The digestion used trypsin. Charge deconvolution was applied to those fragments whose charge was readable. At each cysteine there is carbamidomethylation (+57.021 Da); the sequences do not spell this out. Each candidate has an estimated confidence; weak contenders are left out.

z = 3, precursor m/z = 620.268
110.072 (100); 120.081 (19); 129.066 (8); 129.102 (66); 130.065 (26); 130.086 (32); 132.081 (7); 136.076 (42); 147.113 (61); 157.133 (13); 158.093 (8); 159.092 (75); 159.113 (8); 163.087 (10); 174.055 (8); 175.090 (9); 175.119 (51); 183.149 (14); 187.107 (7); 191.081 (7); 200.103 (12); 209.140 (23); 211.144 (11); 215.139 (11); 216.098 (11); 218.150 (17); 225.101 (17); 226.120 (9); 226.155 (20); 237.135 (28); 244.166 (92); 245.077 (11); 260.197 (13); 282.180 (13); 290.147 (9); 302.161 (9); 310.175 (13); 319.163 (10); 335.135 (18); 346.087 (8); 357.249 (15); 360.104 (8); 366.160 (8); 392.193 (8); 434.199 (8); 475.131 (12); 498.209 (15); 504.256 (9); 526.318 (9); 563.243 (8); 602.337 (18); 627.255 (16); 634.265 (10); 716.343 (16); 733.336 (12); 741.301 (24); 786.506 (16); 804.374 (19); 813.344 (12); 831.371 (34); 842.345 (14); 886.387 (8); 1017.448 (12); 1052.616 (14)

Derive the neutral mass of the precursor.
Neutral mass: 1857.782 Da; formula: (m/z − 1.00728) × 3.

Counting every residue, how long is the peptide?
Number of residues: 15.

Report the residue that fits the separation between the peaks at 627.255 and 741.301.
The step is 114.046; asparagine (N) has residue mass 114.043 and matches it.

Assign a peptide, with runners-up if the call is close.
HVM[Oxidation]NENTWDDDELPK
Reliability: 99%
Lower-ranked matches: n/a

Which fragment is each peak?
y1+ +K (147.113) | y2+ +P (244.166) | y3+ +L (357.249) | y6+ +DDE (716.343) | y7+ +D (831.371) | y8+ +W (1017.448) | b2+ +HV (237.135) | b4+ +M[Oxidation]N (498.209) | b5+ +E (627.255) | b6+ +N (741.301) | b7+ +T (842.345) | y1-H2O+ (129.102) | y1-NH3+ (130.086) | y2-H2O+ (226.155) | b3-H2O+ (366.160) | a2+ (209.140) | int(LP-CO) (183.149) | int(LP) (211.144) | int(NT) (216.098) | int(DE) (245.077) | int(DDD) (346.087) | int(DDE) (360.104) | int(DDDE) (475.131) | immonium H (110.072) | immonium W (159.092)